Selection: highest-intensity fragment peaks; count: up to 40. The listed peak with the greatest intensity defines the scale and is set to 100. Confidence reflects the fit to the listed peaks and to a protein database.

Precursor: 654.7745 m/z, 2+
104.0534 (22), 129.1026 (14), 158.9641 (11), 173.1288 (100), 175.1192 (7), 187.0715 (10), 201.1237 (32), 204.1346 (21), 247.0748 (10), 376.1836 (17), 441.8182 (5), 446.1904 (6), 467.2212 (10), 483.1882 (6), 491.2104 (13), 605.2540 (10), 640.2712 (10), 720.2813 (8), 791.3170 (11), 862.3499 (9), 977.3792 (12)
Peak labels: 204.1346 = y2 +GK; 376.1836 = y4 +GD; 491.2104 = y5 +D; 605.2540 = y6 +N; 720.2813 = y7 +D; 791.3170 = y8 +A; 862.3499 = y9 +A; 977.3792 = y10 +D; 201.1237 = b2 +SL; 129.1026 = y1-H2O; 173.1288 = a2; 187.0715 = internal-DA; 247.0748 = internal-MD; 104.0534 = imm(M)
Top candidate: SLMDAADNDGDGK
Certainty: 0.99
PTMs: none; Matched intensity: 84%; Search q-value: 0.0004; Species: Rattus norvegicus; Measured neutral mass: 1307.534 Da

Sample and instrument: Sample: Rattus norvegicus. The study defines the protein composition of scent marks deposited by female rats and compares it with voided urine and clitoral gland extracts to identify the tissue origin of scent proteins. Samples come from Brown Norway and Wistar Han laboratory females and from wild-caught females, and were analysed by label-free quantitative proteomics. Sample conditions: method: nanoLC-MS/MS, data-dependent acquisition, label-free. Protein digestion was performed with trypsin.